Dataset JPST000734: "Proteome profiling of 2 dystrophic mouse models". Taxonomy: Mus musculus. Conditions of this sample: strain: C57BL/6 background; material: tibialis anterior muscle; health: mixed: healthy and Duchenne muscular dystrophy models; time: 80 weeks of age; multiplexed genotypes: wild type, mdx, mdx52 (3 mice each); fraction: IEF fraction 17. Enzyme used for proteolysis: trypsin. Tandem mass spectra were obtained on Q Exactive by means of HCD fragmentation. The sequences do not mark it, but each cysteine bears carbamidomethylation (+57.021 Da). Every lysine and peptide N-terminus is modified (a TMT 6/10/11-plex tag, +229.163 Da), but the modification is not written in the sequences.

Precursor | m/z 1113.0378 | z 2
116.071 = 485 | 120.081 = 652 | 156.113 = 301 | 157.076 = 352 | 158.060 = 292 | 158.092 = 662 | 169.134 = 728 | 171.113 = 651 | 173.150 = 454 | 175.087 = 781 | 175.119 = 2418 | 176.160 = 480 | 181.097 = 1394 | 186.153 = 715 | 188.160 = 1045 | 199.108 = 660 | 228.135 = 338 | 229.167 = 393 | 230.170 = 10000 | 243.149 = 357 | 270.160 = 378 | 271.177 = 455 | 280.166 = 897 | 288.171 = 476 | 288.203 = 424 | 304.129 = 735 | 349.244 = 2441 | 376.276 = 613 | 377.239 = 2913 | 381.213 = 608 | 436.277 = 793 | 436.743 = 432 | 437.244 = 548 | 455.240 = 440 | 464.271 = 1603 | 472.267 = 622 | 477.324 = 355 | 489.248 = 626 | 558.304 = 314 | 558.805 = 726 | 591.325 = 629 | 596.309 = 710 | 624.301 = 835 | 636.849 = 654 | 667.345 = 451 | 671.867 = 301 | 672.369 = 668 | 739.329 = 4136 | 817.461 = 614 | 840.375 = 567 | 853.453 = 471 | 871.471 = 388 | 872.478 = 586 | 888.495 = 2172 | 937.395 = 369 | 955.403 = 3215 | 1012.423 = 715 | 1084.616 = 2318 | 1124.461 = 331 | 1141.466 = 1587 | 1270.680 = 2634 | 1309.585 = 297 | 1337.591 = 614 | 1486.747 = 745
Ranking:
1) FSCDTDGEPVPTVTW(+15.99)LR (70%)
Peaks accounted for:
116.071 = 485 ? | 120.081 = 652 imm(F) | 156.113 = 301 ? | 157.076 = 352 ? | 158.060 = 292 ? | 158.092 = 662 y1-17 | 169.134 = 728 ? | 171.113 = 651 PT-28 internal | 173.150 = 454 ? | 175.087 = 781 ? | 175.119 = 2418 y1 | 176.160 = 480 ? | 181.097 = 1394 PT-18 internal | 186.153 = 715 ? | 188.160 = 1045 ? | 199.108 = 660 PT internal | 228.135 = 338 ? | 229.167 = 393 ? | 230.170 = 10000 whole tag | 243.149 = 357 ? | 270.160 = 378 ? | 271.177 = 455 y2-17 | 280.166 = 897 ? | 288.171 = 476 ? | 288.203 = 424 y2 | 304.129 = 735 TW(+15.99) internal | 349.244 = 2441 a1 | 376.276 = 613 ? | 377.239 = 2913 b1 | 381.213 = 608 ? | 436.277 = 793 a2 | 436.743 = 432 ? | 437.244 = 548 ? | 455.240 = 440 ? | 464.271 = 1603 b2 | 472.267 = 622 y3-18 | 477.324 = 355 ? | 489.248 = 626 ? | 558.304 = 314 ? | 558.805 = 726 ? | 591.325 = 629 y4 | 596.309 = 710 a3 | 624.301 = 835 b3 | 636.849 = 654 ? | 667.345 = 451 ? | 671.867 = 301 ? | 672.369 = 668 ? | 739.329 = 4136 b4 | 817.461 = 614 ? | 840.375 = 567 b5 | 853.453 = 471 ? | 871.471 = 388 y7-17 | 872.478 = 586 ? | 888.495 = 2172 y7 | 937.395 = 369 b6-18 | 955.403 = 3215 b6 | 1012.423 = 715 b7 | 1084.616 = 2318 y9 | 1124.461 = 331 ? | 1141.466 = 1587 b8 | 1270.680 = 2634 y11 | 1309.585 = 297 ? | 1337.591 = 614 b10 | 1486.747 = 745 y13